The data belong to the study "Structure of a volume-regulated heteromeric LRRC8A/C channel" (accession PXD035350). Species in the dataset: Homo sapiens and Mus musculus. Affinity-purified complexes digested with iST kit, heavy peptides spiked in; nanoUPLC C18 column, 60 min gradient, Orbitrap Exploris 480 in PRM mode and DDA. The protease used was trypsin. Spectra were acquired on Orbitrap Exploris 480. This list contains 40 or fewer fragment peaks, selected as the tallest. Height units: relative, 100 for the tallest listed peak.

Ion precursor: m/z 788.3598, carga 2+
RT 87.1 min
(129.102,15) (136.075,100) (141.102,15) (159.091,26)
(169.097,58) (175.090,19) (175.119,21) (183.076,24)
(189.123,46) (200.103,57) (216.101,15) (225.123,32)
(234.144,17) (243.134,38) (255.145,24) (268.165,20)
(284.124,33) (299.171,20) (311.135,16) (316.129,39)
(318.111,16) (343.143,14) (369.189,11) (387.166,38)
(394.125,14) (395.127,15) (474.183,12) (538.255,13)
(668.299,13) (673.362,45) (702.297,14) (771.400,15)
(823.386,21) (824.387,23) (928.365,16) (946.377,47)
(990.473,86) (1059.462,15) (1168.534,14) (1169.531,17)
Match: WEAVDESELEAQAV, high
Elemental formula: C68H102N16O27; Mass error: -3.2 ppm; Share of listed intensity explained: 23%; Cleavages seen: 5 of 13; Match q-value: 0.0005; Precursor neutral mass: 1574.705 Da; Specificity: one end was not made by the enzyme; Order taken from the database: W1-E2, V4-E8, E10-Q12, A13-V14
Fragment matches: y_2 +AV = 189.123 | b_2 +WE = 316.129 | b_3 +A = 387.166 | b_8 = 946.377 | b_9 +L = 1059.462 | y_3-H2O = 299.171 | b_8-H2O = 928.365 | imm W = 159.091